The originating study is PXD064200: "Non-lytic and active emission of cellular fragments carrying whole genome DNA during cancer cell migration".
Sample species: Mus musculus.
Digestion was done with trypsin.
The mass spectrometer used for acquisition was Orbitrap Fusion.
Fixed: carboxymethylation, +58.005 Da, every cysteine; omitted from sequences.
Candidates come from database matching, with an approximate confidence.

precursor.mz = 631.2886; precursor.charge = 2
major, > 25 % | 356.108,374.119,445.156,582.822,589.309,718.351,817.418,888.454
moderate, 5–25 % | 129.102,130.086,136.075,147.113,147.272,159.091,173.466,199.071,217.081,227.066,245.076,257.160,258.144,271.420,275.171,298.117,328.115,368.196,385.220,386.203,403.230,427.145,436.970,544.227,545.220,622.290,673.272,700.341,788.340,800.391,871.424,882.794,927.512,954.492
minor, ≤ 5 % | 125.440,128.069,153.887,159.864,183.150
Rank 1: [+27.9949]-ESEAVEWQQK
Match confidence: 85%
Modified residues: formylation on the N-terminus; Monoisotopic mass: 1260.5622 Da; Error: +0.3 ppm; Intensity explained: 80%; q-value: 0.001; Species: Mus musculus; Precursor neutral mass: 1260.563 Da; Stretches of unproven order: E1-S2
Peaks accounted for: 445.156: b4; 718.351: y5; 374.119: b3; 356.108: b3-H2O; 817.418: y6; 589.309: y4; 888.454: y7; 245.076: b2; 386.203: y3-NH3; 544.227: b5; 275.171: y2; 217.081: a2; 258.144: y2-NH3; 700.341: y5-H2O; 147.113: y1; 227.066: b2-H2O; 130.086: y1-NH3; 129.102: y1-H2O; 427.145: b4-H2O; 403.230: y3; 385.220: y3-H2O; 673.272: b6; 257.160: y2-H2O; 871.424: y7-NH3; 159.091: imm(W); 800.391: y6-NH3